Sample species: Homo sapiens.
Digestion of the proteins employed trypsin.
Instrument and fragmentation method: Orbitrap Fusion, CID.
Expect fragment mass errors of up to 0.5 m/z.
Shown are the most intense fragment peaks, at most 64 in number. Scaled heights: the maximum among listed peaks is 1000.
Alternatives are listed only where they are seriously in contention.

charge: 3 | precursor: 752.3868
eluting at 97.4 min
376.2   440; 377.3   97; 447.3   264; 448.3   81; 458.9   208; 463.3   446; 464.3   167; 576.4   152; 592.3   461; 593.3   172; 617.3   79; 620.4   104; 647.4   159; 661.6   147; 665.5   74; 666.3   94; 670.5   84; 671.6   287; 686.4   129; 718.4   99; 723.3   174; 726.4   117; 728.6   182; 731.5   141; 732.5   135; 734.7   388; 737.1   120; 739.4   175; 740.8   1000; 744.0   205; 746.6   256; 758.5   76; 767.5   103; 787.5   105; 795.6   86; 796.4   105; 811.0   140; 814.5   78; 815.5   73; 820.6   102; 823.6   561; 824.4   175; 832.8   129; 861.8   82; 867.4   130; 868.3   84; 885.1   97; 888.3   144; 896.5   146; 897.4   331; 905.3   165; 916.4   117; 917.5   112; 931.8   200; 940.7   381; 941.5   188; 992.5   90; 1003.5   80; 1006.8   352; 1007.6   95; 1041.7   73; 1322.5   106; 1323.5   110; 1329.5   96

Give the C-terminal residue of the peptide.
Lysine [K].

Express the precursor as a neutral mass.
2254.139 Da, calculated as (m/z − 1.00728) × 3.

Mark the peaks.
376.2 y1, 377.3 y1 isotope, 447.3 y2, 448.3 y2 isotope, 458.9 y7^2+, 576.4 y3, 647.4 y4, 665.5 y17-H2O^3+, 670.5 b12^2+, 671.6 y17^3+, 718.4 y5, 746.6 parent-H2O^3+, 814.5 b7-H2O, 820.6 y14^2+, 905.3 b17^2+, 916.4 y7, 940.7 b18^2+, 1003.5 y8, 1006.8 y17^2+

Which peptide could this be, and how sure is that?
1. QDPFQESGLHLSPTAAEAK(+229.16) [secure, 99%]